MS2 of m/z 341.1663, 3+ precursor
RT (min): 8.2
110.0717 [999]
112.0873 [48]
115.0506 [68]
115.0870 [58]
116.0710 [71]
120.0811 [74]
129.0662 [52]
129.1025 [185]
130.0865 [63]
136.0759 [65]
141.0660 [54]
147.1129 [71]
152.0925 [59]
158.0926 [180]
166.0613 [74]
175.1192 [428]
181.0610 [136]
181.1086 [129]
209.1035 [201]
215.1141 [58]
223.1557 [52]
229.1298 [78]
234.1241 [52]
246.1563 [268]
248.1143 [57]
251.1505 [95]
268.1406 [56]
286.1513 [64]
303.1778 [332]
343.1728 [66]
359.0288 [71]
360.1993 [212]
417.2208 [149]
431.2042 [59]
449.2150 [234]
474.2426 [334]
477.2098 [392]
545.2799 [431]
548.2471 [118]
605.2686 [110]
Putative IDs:
* (pyro)-QDLHQQNR (more likely than not)
* (pyro)-QDLHQNQR (less likely)
The order of two neighbouring residues is in doubt.
Neutral mass: 1020.477 Da
Peaks accounted for for the leading candidate: 110.0717 [immonium H], 545.2799 [y4], 175.1192 [y1], 477.2098 [b4], 449.2150 [a4], 158.0926 [y1-NH3], 417.2208 [y3], 605.2686 [b5], 251.1505 [internal LH], 223.1557 [internal LH-CO], 112.0873 [immonium R-NH3]

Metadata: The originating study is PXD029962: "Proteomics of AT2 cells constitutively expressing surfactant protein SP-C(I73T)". Taxon: Mus musculus. Experimental condition: strain: C57BL/6J; material: isolated lung alveolar type 2 cells; genotype: wild type (WT/CreERT). For digestion, trypsin was used. Data were collected with HCD fragmentation on Q Exactive HF.